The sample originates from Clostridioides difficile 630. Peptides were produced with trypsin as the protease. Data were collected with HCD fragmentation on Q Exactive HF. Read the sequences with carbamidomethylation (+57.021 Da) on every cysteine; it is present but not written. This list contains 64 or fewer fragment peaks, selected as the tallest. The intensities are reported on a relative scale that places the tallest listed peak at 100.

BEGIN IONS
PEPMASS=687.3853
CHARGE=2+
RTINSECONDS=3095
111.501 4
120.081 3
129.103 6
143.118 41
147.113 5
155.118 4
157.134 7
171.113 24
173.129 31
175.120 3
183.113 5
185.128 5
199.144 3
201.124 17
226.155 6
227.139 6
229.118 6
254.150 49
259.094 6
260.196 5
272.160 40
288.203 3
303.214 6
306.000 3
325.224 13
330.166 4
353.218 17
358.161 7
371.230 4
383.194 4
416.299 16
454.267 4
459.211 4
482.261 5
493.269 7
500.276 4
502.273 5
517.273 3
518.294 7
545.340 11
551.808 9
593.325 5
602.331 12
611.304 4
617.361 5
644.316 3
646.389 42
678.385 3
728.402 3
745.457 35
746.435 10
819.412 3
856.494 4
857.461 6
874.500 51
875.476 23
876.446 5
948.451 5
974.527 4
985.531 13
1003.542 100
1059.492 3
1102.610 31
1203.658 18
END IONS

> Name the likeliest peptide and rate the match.
GLTVEEVTELRK (99%)

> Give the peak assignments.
{"147.11": "y1", "303.21": "y2", "416.30": "y3", "545.34": "y4", "646.39": "y5", "745.46": "y6", "874.50": "y7", "1003.54": "y8", "502.27": "y8^2+", "1102.61": "y9", "551.81": "y9^2+", "1203.66": "y10", "602.33": "y10^2+", "171.11": "b2", "272.16": "b3", "371.23": "b4", "500.28": "b5", "129.10": "y1-18", "856.49": "y7-18", "985.53": "y8-18", "493.27": "y8-18^2+", "593.33": "y10-18^2+", "254.15": "b3-18", "353.22": "b4-18", "482.26": "b5-18", "611.30": "b6-18", "143.12": "a2", "678.39": "parent-18^2+", "173.13": "internal TV-28", "183.11": "internal TV-18", "201.12": "internal TV", "229.12": "internal VE", "259.09": "internal EE", "330.17": "internal TVE", "358.16": "internal VEE", "459.21": "internal TVEE"}

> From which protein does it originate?
Large ribosomal subunit protein uL10 (rplJ, Q18CE8), residues 32 to 43.

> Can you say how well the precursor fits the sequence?
m/z (calc) = 687.3854; error = -0.1 ppm.